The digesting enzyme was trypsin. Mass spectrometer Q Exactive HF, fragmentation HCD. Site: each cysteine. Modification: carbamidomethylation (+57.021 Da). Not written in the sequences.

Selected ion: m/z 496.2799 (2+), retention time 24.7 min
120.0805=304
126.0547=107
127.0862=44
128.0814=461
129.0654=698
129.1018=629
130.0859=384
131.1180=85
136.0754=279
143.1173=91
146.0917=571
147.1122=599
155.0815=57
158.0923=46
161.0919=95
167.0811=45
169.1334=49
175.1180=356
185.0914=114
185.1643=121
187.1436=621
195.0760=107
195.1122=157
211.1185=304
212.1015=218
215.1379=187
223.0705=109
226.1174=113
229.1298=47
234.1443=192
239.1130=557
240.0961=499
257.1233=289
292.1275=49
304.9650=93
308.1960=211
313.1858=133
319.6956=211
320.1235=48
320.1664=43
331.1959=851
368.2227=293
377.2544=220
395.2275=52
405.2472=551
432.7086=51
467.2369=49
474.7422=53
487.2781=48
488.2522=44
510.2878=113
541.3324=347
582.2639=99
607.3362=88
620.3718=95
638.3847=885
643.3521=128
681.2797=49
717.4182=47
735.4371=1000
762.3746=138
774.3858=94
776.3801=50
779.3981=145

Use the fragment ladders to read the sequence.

The uncharged mass of the precursor at m/z 496.2799 (2+) is 990.545 Da.

y series | from C-terminus | start H2O + H+ (19.018):
y1 147.1122: +128.0944 = K
y2 234.1443: +87.0321 = S
y3 331.1959: +97.0516 = P
y5 541.3324: +210.1365 = a gap (could be L/I + P, in either order)
y6 638.3847: +97.0523 = P
y7 735.4371: +97.0524 = P
Intact peptide (MH+) less the final y ion: 256.12 = a gap consistent with Q + Q

Reading, N- to C-terminus: {256.12}PP{210.1365}PSK (unresolved stretches are given as masses).

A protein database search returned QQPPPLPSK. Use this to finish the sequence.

256.12 = QQ (calculated 256.117)
210.1365 = PL (calculated 210.137)
The peptide's calculated mass is 990.550 Da.

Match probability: 99%
Identified fragments:
| m/z | ion |
|---|---|
| 129.1018 | y_1-18 |
| 130.0859 | y_1-17 |
| 147.1122 | y_1 |
| 167.0811 | int(PS-18) |
| 185.0914 | int(PS) |
| 195.1122 | int(PP) |
| 226.1174 | int(QP) |
| 229.1298 | a_2 |
| 234.1443 | y_2 |
| 239.1130 | b_2-18 |
| 240.0961 | b_2-17 |
| 257.1233 | b_2 |
| 308.1960 | int(PPL) |
| 313.1858 | y_3-18 |
| 319.6956 | y_6(2+) |
| 331.1959 | y_3 |
| 368.2227 | y_7(2+) |
| 395.2275 | int(PLPS) |
| 405.2472 | int(PPPL) |
| 487.2781 | precursor-18(2+) |
| 541.3324 | y_5 |
| 620.3718 | y_6-18 |
| 638.3847 | y_6 |
| 643.3521 | b_6-18 |
| 735.4371 | y_7 |